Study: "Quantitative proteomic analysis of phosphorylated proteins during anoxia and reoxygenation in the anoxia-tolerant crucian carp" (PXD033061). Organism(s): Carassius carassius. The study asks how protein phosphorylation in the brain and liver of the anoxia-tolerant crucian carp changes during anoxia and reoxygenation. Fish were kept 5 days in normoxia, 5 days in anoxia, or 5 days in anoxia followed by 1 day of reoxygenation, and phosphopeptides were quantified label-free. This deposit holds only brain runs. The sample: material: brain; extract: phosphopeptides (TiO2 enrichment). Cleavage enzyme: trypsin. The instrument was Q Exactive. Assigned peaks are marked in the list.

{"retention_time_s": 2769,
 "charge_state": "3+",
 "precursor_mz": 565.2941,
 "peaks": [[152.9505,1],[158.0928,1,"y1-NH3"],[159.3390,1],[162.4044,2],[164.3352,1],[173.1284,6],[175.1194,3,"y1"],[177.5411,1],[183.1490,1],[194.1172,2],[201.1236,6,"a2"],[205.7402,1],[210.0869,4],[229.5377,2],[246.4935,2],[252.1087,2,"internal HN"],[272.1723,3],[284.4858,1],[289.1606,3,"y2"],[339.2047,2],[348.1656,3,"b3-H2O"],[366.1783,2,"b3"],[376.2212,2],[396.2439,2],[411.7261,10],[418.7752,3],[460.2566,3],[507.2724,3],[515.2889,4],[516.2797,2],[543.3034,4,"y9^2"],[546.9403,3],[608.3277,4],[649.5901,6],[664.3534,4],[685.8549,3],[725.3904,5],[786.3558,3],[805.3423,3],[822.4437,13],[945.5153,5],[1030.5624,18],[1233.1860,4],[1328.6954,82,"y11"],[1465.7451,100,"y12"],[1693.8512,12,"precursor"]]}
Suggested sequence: DLHNELILGRDENR
Assignment confidence: low, 60%
Competing matches: something unlisted (low, 40%)
Precursor neutral mass: 1692.860 Da